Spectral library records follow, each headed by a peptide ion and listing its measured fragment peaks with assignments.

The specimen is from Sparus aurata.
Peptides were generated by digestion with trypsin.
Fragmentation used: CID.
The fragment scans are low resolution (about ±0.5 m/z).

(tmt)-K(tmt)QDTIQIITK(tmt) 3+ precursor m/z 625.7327
[230.10 29]|[280.36 18]|[294.20 37]|
[358.46 20]|[367.29 39]|[376.34 181] y1|
[380.14 18]|[407.28 30]|[415.79 972] b3++|
[416.47 312] y5++|[452.82 18]|[466.16 342]|
[467.08 34]|[476.50 28]|[477.44 464] y2|
[478.49 68] y2 isotope|[489.59 30]|[501.35 28]|
[509.12 147]|[510.69 56]|[511.34 16]|
[522.48 79]|[523.09 353] b5++|[524.05 28]|
[530.61 48]|[531.49 35]|[534.35 31]|
[560.48 41]|[565.29 18]|[573.10 148]|
[578.72 19]|[580.55 16]|[586.89 1000] b6++|
[587.59 609]|[590.46 521] y3|[591.58 108] y3 isotope|
[592.47 24]|[599.97 27]|[603.73 20]|
[604.59 24]|[605.33 24]|[609.73 35]|
[611.41 121]|[613.92 21]|[615.15 21]|
[618.88 18]|[620.23 470]|[629.26 20]|
[630.09 18]|[634.88 16]|[643.06 92]|
[643.66 842] b7++|[644.55 113]|[658.86 83]|
[659.55 30]|[660.40 20]|[675.89 19]|
[677.66 16]|[685.78 21]|[691.40 24]|
[694.35 51]|[699.92 479] b8++|[700.63 354]|
[702.57 23]|[703.55 220] y4|[704.66 66] y4 isotope|
[728.67 18]|[741.55 66]|[748.76 30]|
[749.54 32]|[750.45 137] b9++|[751.09 127]|
[759.55 41]|[766.55 19]|[767.21 18]|
[812.56 19]|[813.76 20]|[814.85 32]|
[815.81 25]|[823.38 39]|[824.10 42]|
[830.73 31]|[831.61 78] y5|[832.65 44] y5 isotope|
[850.84 46]|[851.48 33]|[852.10 34]|
[852.81 25]|[855.46 19]|[858.88 77]|
[859.86 334]|[860.96 285]|[861.78 161]|
[931.58 20]|[944.59 27] y6|[946.57 39]|
[1044.49 43]|[1045.64 204] y7|[1046.73 80] y7 isotope|
[1047.69 26]
Probability correct: 0.99

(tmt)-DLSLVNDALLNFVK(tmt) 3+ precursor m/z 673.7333
[230.10 17]|[288.20 30]|[375.45 51]|
[376.42 468] y1|[377.46 13] y1 isotope|[416.86 21]|
[417.52 12]|[425.35 18]|[447.15 17]|
[457.22 16]|[464.60 34]|[474.51 62]|
[475.58 276] y2|[476.69 15] y2 isotope|[488.52 14]|
[492.50 32]|[493.50 30]|[513.41 25]|
[515.52 14]|[517.47 19]|[518.52 21]|
[529.25 19]|[544.67 18]|[546.34 11]|
[549.86 26]|[563.15 19]|[568.94 16]|
[585.65 196] b9++|[599.30 13]|[600.21 28]|
[604.88 14]|[611.67 15]|[614.13 12]|
[621.87 27]|[622.53 44] y3|[627.51 12]|
[628.84 17]|[629.54 27]|[631.39 14]|
[632.94 16]|[634.23 12]|[637.77 17]|
[638.54 19]|[639.72 12]|[640.88 21]|
[642.31 452] b10++|[648.27 37]|[652.49 17]|
[655.22 64]|[656.28 38]|[661.48 66]|
[663.72 16]|[664.37 48]|[665.01 24]|
[666.58 22]|[667.46 61]|[668.33 27]|
[684.40 17]|[690.57 11]|[699.24 66]|
[708.18 37]|[719.51 29] y4-NH3|[725.34 23]|
[733.72 13]|[735.10 14]|[736.48 98] y4|
[750.10 26]|[751.05 42]|[757.61 25] b5|
[758.56 13] b5 isotope|[764.31 12]|[772.85 798] b12++ or y12-H2O++|
[773.55 80]|[777.38 16]|[793.47 12]|
[801.08 47]|[802.01 34]|[808.02 17]|
[808.75 20]|[813.14 45]|[813.83 115] b13-H2O++|
[821.20 63]|[822.32 1000] b13++|[849.52 26] y5|
[854.57 15]|[856.70 36]|[857.39 18]|
[865.70 20]|[920.36 19]|[921.57 22]|
[922.43 76]|[923.16 23]|[927.58 22]|
[985.64 19]|[986.71 12]|[1057.58 16]|
[1123.74 12]|[1170.59 53]|[1187.56 11]|
[1189.10 19]
Probability correct: 0.99